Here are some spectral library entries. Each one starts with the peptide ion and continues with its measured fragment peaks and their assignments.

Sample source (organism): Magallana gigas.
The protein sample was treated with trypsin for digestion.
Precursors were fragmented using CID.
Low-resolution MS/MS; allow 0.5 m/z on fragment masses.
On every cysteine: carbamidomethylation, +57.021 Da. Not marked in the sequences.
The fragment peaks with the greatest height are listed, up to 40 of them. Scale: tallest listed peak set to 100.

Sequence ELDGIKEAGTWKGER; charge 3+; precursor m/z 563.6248
333.31	5	?
361.38	9	y3
444.71	22	?
445.36	9	?
452.97	22	y8 2+
466.98	4	?
482.20	5	?
483.20	16	y13 3+
489.37	6	y4
506.00	5	?
515.14	4	?
517.57	8	y9 2+
520.82	13	y14 3+
530.61	5	?
536.61	5	?
537.42	6	?
543.19	6	?
545.65	8	?
546.41	8	?
547.39	9	?
548.42	4	?
549.37	6	?
551.98	100	?
554.39	42	?
555.30	9	?
555.95	4	?
557.05	6	?
557.78	84	p-H2O 3+
581.55	14	y10 2+
582.60	4	?
638.27	7	?
656.62	6	?
666.61	14	y12 2+
667.42	4	?
675.41	5	y5
705.84	15	?
706.60	10	?
724.17	26	y13 2+
725.07	6	?
767.46	6	?
How sure: 99%

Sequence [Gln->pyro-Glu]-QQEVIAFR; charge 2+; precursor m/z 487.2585
175.07	8	y1
227.19	7	?
249.29	7	?
260.24	14	?
261.21	7	?
322.25	18	y2
340.27	7	?
369.28	5	?
393.31	91	y3
436.75	5	?
440.31	11	?
450.14	5	b4-H2O
453.15	7	?
459.30	5	?
468.23	75	b4
469.34	13	b4 M+1
470.31	9	?
472.49	5	?
474.69	7	?
475.65	5	?
477.93	35	p-H2O 2+
478.86	14	?
480.46	8	?
481.08	5	?
506.29	78	y4
539.15	5	?
581.27	100	b5
582.33	10	b5 M+1
591.11	7	?
591.91	4	?
592.67	7	?
616.80	7	?
619.57	7	?
630.83	7	?
652.26	26	b6
696.27	8	?
697.38	5	?
714.32	8	?
746.49	5	?
799.38	21	b7
How sure: 99%

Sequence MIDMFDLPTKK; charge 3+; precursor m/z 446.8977
172.13	3	?
217.13	15	a2
218.20	2	?
237.31	3	y4 2+
245.19	4	b2
246.21	1	?
293.88	10	y5 2+
425.04	3	?
429.29	1	?
430.20	1	?
431.15	24	?
438.30	1	?
473.34	6	y4
474.34	2	y4 M+1
490.49	5	y8 2+
491.26	2	?
539.13	2	?
547.97	100	y9 2+
548.82	15	?
586.33	2	?
596.14	1	?
604.52	61	y10 2+
605.38	12	?
753.29	5	b6
754.34	2	b6 M+1
How sure: 99%

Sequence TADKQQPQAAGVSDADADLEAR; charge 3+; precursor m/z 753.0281
520.41	9	b10 2+
575.21	14	?
589.64	9	?
598.42	24	b12 2+
603.38	14	y5
630.15	11	?
630.99	17	?
642.02	11	b13 2+
645.47	10	y13 2+
646.38	13	?
672.37	24	b6
674.34	11	y6
699.41	20	b14 2+
704.47	9	?
717.40	25	?
718.43	16	?
720.95	9	?
726.48	10	?
735.10	83	b15 2+
736.02	26	?
741.36	12	a7
744.04	100	?
744.85	22	?
788.31	17	?
789.37	25	y7
790.38	12	y7 M+1
792.60	23	b16 2+
793.62	49	y16 2+
860.41	19	y8
861.35	9	y8 M+1
904.41	14	?
930.47	13	?
942.08	10	b19 2+
975.47	17	y9
976.57	9	y9 M+1
1001.38	9	?
1006.64	11	b20 2+
1062.43	37	y10
1063.48	18	y10 M+1
1218.51	11	y12
How sure: 99%